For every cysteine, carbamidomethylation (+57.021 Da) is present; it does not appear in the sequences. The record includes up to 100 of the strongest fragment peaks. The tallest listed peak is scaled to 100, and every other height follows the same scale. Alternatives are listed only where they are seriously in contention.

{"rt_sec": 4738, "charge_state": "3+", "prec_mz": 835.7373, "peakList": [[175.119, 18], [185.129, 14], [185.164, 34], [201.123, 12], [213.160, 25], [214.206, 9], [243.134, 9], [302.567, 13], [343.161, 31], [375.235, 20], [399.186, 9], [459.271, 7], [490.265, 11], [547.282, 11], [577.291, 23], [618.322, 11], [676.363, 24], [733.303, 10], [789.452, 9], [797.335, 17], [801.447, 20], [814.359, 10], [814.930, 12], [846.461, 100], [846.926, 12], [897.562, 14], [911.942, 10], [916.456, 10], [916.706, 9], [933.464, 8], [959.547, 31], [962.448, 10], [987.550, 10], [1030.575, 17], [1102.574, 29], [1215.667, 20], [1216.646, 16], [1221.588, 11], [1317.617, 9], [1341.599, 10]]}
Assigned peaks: 175.119 -> y(1) +R; 375.235 -> y(3) +IS; 490.265 -> y(4) +D; 577.291 -> y(5) +S; 676.363 -> y(6) +V; 789.452 -> y(7) +L; 846.461 -> y(8) +G; 959.547 -> y(9) +I; 1030.575 -> y(10) +A; 185.129 -> b(2) +AL; 814.359 -> b(7); 797.335 -> b(7)-NH3; 185.164 -> internal LV-CO; 201.123 -> internal IS; 213.160 -> internal LV; 243.134 -> internal LE
Proposed peptides: {"ALENQEEPGLCSM[Oxidation]AIGLVSDISR": "confident, 99%"}
Precursor error: +0.6 ppm | Bonds covered: 11 of 22 | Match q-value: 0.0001 | Stretches of unproven order: A1-L2, E3-E7, P8-M13, I21-S22

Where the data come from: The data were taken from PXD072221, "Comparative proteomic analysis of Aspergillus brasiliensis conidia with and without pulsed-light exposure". The sample originates from Aspergillus brasiliensis CBS 101740. Digestion was done with trypsin. What were the spectra measured on? Q Exactive HF.